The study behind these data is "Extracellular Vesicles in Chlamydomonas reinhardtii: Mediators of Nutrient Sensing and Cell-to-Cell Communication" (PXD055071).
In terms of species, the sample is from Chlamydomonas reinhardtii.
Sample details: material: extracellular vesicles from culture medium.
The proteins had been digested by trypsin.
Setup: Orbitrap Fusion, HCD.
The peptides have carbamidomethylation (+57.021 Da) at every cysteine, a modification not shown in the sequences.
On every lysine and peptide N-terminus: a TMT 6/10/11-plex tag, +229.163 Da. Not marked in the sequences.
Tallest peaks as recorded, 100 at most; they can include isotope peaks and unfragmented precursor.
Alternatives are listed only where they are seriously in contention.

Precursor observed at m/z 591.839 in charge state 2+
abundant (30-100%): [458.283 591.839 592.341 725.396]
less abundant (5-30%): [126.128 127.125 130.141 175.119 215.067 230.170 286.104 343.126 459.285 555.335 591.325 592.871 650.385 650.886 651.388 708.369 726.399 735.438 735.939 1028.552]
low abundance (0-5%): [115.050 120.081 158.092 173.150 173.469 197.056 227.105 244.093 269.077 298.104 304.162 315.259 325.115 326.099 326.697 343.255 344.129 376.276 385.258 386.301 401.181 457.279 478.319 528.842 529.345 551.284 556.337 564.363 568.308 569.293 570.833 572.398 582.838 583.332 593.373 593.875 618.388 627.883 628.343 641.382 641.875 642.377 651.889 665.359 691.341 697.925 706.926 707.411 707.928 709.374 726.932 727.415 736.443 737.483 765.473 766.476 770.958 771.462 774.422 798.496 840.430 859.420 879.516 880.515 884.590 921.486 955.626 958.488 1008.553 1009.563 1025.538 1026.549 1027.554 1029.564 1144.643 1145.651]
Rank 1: LDPPLNER (confidence 99%)
Molecular formula: C49[13C]4H88N13[15N]O16
Matched intensity: 70%
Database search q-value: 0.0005
Protein's organism: Chlamydomonas reinhardtii
Neutral mass: 1181.663 Da
Order not shown by the fragments: P4-L5
Fragment matches: tag reporter at 126.128; tag reporter at 127.125; tag reporter at 130.141; y1-NH3 at 158.092; y1 at 175.119; cleaved tag at 230.170; int. NE at 244.093; y2 at 304.162; a1 at 315.259; b1 at 343.255; y3-NH3 at 401.181; b2 at 458.283; b2 isotope at 459.285; int. PPLNE at 551.284; b3 at 555.335; b3 isotope at 556.337; p-H2O^2+ at 582.838; p^2+ at 591.839; p^2+ isotope at 592.341; y5 at 628.343; y6-NH3 at 708.369; y6-NH3 isotope at 709.374; y6 at 725.396; y6 isotope at 726.399; b5 at 765.473; b5 isotope at 766.476; y7 at 840.430; b6 at 879.516; b6 isotope at 880.515; b7 at 1008.553; b7 isotope at 1009.563